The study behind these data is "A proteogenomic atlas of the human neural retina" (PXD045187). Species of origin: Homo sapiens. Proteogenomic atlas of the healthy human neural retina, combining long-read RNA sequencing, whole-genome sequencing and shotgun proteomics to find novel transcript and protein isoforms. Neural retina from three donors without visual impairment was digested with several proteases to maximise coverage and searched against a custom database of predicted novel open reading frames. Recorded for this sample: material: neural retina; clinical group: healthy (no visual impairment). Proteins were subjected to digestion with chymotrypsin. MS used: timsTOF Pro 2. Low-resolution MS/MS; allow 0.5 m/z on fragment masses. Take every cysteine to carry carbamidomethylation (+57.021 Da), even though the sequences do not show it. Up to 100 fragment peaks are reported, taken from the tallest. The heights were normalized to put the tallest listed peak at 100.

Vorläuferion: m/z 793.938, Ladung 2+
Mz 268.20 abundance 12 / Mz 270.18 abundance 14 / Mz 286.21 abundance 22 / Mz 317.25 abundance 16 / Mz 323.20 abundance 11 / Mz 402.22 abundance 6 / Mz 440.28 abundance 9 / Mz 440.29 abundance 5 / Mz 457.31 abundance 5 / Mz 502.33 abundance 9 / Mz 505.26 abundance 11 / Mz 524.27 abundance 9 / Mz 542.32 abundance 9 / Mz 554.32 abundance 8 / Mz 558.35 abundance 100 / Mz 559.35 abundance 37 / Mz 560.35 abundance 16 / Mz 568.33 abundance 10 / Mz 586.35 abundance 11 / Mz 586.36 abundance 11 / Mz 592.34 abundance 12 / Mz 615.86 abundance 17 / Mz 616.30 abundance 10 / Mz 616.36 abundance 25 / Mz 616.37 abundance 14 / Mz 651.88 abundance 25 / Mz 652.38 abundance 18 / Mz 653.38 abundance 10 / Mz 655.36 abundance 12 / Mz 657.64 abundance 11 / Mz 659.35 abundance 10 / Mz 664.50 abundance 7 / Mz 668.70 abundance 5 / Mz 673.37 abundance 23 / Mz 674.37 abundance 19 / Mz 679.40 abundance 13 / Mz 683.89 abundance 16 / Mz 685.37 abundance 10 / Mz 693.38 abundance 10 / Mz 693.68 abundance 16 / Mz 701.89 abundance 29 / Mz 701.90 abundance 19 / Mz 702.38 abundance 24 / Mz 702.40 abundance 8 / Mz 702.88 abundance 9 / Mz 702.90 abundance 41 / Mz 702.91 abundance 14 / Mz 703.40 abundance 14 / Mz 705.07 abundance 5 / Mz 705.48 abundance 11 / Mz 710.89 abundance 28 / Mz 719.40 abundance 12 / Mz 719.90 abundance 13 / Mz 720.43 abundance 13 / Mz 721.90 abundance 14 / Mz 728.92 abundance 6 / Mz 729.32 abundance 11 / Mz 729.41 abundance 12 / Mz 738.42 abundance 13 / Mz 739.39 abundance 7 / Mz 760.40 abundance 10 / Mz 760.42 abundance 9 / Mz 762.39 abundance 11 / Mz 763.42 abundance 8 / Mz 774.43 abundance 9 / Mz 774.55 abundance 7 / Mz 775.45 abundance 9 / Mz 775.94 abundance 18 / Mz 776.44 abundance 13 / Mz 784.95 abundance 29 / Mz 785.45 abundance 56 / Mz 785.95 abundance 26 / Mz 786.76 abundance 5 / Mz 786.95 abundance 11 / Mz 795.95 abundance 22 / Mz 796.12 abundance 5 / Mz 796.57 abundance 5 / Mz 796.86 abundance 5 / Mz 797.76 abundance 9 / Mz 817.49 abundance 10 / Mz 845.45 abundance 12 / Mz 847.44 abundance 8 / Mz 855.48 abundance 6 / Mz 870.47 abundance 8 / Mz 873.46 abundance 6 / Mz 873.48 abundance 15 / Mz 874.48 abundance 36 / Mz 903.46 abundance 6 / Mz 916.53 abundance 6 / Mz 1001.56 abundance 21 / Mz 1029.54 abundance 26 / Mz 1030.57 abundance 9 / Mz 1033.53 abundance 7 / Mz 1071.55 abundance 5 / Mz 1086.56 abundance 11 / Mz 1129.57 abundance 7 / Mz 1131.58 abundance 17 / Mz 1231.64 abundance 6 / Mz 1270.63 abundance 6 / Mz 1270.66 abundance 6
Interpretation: AITATQKTVDGPSGKL
P(correct): 99%
Calculated mass: 1585.8675 Da
Matched intensity: 30%
From protein: Glyceraldehyde-3-phosphate dehydrogenase (GAPDH, P04406)
Protein positions: 180-195
Organism: Homo sapiens
Measured neutral mass: 1585.861 Da
Peak assignments: 268.20 [b3-H2O+], 286.21 [b3+], 317.25 [y3+], 440.28 [b5-H2O+], 558.35 [y6+], 559.35 [y6+ M+1], 568.33 [b6-H2O+], 586.35 [b6+], 615.86 [y12++], 664.50 [b14++], 673.37 [y7+], 701.89 [y14++], 784.95 [p-H2O++], 855.48 [y9-H2O+], 873.48 [y9+], 1001.56 [y10+], 1029.54 [b10+], 1030.57 [b10+ M+1], 1086.56 [b11+], 1129.57 [y11+], 1270.63 [b13+]